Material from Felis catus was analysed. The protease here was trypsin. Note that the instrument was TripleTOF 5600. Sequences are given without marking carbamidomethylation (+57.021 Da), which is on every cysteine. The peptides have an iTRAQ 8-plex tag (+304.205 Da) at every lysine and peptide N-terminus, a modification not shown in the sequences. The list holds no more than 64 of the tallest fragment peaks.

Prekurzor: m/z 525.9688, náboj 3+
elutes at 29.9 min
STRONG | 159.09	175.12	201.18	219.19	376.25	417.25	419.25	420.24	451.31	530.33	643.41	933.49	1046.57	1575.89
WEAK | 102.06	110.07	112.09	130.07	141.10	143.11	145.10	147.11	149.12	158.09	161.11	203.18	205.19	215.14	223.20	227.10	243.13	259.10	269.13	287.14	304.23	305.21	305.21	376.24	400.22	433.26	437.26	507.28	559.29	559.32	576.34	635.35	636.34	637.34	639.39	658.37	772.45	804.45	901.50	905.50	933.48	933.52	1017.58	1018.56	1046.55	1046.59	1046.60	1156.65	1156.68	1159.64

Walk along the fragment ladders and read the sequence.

The precursor is at m/z 525.9688, its charge is 3+, and its neutral mass is 1574.885 Da.

In the y series, reading runs from the C-terminus and begins at water plus a proton (19.018):
y1 175.12: +156.10 = R
y3 417.25: +242.13 = a gap consistent with E + L/I
y4 530.33: +113.08 = L/I
y5 643.41: +113.08 = L/I
y6 772.45: +129.04 = E
y7 901.50: +129.05 = E
y9 1156.68: +255.18 = a gap consistent with R + V
From the final y ion to the full peptide (MH+): 419.21 = D with the terminal +304.21

b ladder, read from the N-terminal end, beginning with a proton (1.007):
b1 420.24: +419.23 = D with the terminal +304.21
b2 576.34: +156.10 = R
b4 804.45: +228.11 = a gap consistent with D + L/I, or E + V, or M + P
b5 933.49: +129.04 = E
b6 1046.57: +113.08 = L/I
b7 1159.64: +113.07 = L/I
Remaining mass between the last b ion and MH+ - H2O: 398.24 = an open gap

The complement of y 901.50 lies 99.06 from b 576.34: V

Reading, N- to C-terminus: DRVEELL{242.13}R (unresolved stretches are given as masses). I and L are not distinguished.

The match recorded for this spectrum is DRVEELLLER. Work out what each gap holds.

242.13: LE, 242.127 by calculation
Its calculated mass is 1574.893 Da, and the precursor gives 1574.885.

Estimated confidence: high
Marked peaks:
ion	m/z
y1	175.12
b1	420.24
b6	1046.57
b5	933.49
y4	530.33
y5	643.41
y3	417.25
y6	772.45
b7	1159.64
a5	905.50
b2-NH3	559.32
y1-NH3	158.09
tag ion	305.21
b4	804.45
b2	576.34
b3-NH3	658.37
y9	1156.68
y2-NH3	287.14
y3-NH3	400.22
y7	901.50